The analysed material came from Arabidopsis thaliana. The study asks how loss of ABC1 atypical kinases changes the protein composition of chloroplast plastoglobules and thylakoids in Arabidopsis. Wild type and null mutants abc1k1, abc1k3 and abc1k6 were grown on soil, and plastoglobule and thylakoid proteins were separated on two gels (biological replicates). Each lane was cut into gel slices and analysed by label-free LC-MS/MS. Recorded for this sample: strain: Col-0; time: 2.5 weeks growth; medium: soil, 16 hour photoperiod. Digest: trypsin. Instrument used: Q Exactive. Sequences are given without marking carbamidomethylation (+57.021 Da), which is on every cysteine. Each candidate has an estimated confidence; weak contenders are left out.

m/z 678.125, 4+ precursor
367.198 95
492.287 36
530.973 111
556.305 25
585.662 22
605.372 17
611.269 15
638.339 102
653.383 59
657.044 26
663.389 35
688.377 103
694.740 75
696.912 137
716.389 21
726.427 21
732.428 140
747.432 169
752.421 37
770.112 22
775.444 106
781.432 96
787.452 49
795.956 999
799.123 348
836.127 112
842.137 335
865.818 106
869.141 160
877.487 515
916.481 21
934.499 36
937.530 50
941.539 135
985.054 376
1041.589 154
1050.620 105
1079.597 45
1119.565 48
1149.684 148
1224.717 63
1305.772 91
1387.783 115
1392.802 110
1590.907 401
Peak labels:
m/z 367.198: y3
m/z 781.432: y7
m/z 937.530: y8
m/z 1050.620: y9
m/z 1149.684: y10
m/z 1305.772: y12
m/z 653.383: y12^2
m/z 1392.802: y13
m/z 696.912: y13^2
m/z 747.432: y14^2
m/z 1590.907: y15
m/z 795.956: y15^2
m/z 530.973: y15^3
m/z 877.487: y16^2
m/z 941.539: y17^2
m/z 985.054: y18^2
m/z 657.044: y18^3
m/z 1041.589: y19^2
m/z 694.740: y19^3
m/z 732.428: y20^3
m/z 775.444: y21^3
m/z 799.123: y22^3
m/z 842.137: y23^3
m/z 865.818: y24^3
m/z 1119.565: b10
m/z 836.127: b23^3
m/z 787.452: y15-NH3^2
m/z 611.269: b6-NH3
m/z 492.287: int(LSKY)
Match: NAEAELLSKYPTSGVVLRPGFIYGK 99%
PTMs: none
Theoretical neutral mass: 2708.4538 Da
Intensity explained: 86%
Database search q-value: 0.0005
Order not shown by the fragments: G14-V15, P19-I22, G24-K25